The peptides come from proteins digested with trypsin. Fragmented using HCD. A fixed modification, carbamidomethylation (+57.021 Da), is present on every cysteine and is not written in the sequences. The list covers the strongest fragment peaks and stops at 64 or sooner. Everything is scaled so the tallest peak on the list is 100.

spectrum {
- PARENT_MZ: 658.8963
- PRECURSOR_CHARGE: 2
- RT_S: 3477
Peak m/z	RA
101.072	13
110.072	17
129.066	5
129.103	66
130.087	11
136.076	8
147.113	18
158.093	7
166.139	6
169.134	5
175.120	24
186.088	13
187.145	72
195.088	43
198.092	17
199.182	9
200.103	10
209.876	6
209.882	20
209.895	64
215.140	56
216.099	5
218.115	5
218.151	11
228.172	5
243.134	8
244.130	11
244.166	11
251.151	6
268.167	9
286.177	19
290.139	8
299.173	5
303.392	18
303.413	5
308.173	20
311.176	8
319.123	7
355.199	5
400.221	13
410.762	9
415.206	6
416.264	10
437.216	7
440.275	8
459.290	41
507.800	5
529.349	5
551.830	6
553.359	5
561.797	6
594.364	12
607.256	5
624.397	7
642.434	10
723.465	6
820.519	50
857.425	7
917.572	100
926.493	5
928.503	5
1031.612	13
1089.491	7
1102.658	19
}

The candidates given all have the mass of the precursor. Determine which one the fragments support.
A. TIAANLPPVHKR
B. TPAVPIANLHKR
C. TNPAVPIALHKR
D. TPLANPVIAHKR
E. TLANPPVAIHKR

Best fit: E
The number of matched b and y ions is 8 for A, 4 for B, 6 for C, 7 for D and 15 for E.

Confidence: 0.99
Peak identities: imm(H) = 110.07 | y1-NH3 = 158.09 | y1 = 175.12 | int AN = 186.09 | a2 = 187.15 | b2 = 215.14 | int IH = 251.15 | b3-H2O = 268.17 | b3 = 286.18 | int LAN = 299.17 | b4 = 400.22 | y7^2+ = 410.76 | y3 = 440.28 | y8^2+ = 459.29 | y10^2+ = 551.83 | y4 = 553.36 | y5 = 624.40 | y6 = 723.47 | y7 = 820.52 | y8 = 917.57 | y9 = 1031.61 | y10 = 1102.66